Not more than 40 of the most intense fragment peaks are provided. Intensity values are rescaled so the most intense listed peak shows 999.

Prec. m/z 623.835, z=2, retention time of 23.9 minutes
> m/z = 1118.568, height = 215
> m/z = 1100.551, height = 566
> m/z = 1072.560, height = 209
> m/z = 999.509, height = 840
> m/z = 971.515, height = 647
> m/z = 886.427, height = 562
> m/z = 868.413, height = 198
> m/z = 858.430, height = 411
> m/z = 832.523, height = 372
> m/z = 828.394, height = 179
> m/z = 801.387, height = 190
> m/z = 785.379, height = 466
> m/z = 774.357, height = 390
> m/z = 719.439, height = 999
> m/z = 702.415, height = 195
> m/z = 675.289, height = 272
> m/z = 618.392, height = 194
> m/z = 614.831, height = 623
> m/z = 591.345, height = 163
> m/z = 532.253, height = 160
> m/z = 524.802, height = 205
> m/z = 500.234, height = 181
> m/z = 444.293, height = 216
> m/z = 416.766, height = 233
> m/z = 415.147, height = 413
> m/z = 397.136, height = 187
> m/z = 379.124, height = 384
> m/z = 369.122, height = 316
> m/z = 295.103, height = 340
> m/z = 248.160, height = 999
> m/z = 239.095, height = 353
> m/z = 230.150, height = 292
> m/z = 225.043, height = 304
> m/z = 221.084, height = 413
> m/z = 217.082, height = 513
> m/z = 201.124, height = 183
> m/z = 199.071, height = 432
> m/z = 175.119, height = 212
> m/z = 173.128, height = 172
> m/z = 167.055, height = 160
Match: (-17.03)-QSSEITRTITK (almost certain)
Molecular formula: C52H91N15O20 | Calculated monoisotopic mass: 1245.6565 Da | Intensity explained: 67% | Bonds covered: 8 of 10 | Measured neutral mass: 1245.655 Da | Residues whose order the peaks leave open: Q1-S2, S3-E4
Fragment assignments: 248.16: y2+ | 719.44: y6+ | 999.51: b9+ | 971.52: a9+ | 614.83: precursor-H2O++ | 1100.55: b10+ | 886.43: b8+ | 217.08: int. SE | 785.38: b7+ | 199.07: b2+ | 415.15: b4+ | 858.43: a8+ | 832.52: y7+ | 230.15: y2-H2O+ | 416.77: y7++ | 1072.56: a10+ | 524.80: y9++ | 868.41: b8-H2O+ | 702.42: y6-NH3+ | 618.39: y5+ | 397.14: b4-H2O+

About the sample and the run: Sample conditions: material: plasma. Digestion enzyme: trypsin. Precursors were fragmented using HCD.